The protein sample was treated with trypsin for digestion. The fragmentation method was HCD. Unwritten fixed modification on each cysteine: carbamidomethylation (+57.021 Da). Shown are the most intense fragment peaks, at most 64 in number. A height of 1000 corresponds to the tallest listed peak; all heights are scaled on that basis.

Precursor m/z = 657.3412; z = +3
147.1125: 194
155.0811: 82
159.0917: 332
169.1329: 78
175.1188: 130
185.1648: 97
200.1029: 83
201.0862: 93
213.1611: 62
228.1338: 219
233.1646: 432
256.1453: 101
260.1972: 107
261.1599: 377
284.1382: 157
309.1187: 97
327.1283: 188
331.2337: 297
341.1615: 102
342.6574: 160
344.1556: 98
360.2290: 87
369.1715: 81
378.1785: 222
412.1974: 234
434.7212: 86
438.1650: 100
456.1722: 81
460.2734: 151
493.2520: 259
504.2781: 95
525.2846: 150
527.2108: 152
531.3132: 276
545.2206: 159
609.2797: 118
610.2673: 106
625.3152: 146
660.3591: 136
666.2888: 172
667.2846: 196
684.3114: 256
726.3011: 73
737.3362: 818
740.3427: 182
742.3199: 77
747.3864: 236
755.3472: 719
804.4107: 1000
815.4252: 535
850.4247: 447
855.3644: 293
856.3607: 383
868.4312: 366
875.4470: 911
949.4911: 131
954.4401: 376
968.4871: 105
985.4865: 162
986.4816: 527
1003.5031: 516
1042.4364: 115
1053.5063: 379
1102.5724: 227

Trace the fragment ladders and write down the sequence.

The precursor at m/z 657.3412 with charge 3+ has a neutral mass of 1969.002 Da.

y series | from C-terminus | start H2O + H+ (19.018):
y1 147.1125: +128.0947 = K
y2 260.1972: +113.0847 = L/I
y3 331.2337: +71.0365 = A
y4 460.2734: +129.0397 = E
y5 531.3132: +71.0398 = A
y6 660.3591: +129.0459 = E
y7 747.3864: +87.0273 = S
y8 804.4107: +57.0243 = G
y9 875.4470: +71.0363 = A
y10 1003.5031: +128.0561 = Q
y11 1102.5724: +99.0693 = V
The gap from the last y ion to the whole peptide (MH+) is 867.44, which corresponds to an unread stretch

The b ladder begins at 1.007 (a proton) and is read from the N-terminus:
b? 344.1556: +343.1483 = an unread stretch
b? 684.3114: +340.1558 = an unread stretch
b? 755.3472: +71.0358 = A
b? 868.4312: +113.0840 = L/I

The steps fix [gap 343.1483][gap 340.1558]ALVQAGSEAEALK, where a mass stands for residues that they leave open. I and L are not distinguished.

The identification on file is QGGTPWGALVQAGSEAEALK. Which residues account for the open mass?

QGGT weighs 343.149, for the gap of 343.1483.
PWG weighs 340.154, for the gap of 340.1558.
The peptide's calculated mass is 1968.991 Da.

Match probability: 0.90
Fragment assignments: 147.1125 y1 | 159.0917 immonium W | 185.1648 int. LV-CO | 200.1029 int. QA | 201.0862 int. EA | 213.1611 int. LV | 228.1338 int. VQ | 256.1453 int. PW-CO | 260.1972 y2 | 284.1382 int. PW | 327.1283 b4-NH3 | 331.2337 y3 | 341.1615 int. PWG | 344.1556 b4 | 412.1974 int. PWGA | 460.2734 y4 | 493.2520 y10-H2O++ | 525.2846 int. PWGAL | 531.3132 y5 | 609.2797 b6-H2O | 610.2673 b6-NH3 | 660.3591 y6 | 667.2846 b7-NH3 | 684.3114 b7 | 737.3362 b8-H2O | 747.3864 y7 | 755.3472 b8 | 804.4107 y8 | 850.4247 b9-H2O | 868.4312 b9 | 875.4470 y9 | 949.4911 b10-H2O | 985.4865 y10-H2O | 986.4816 y10-NH3 | 1003.5031 y10 | 1102.5724 y11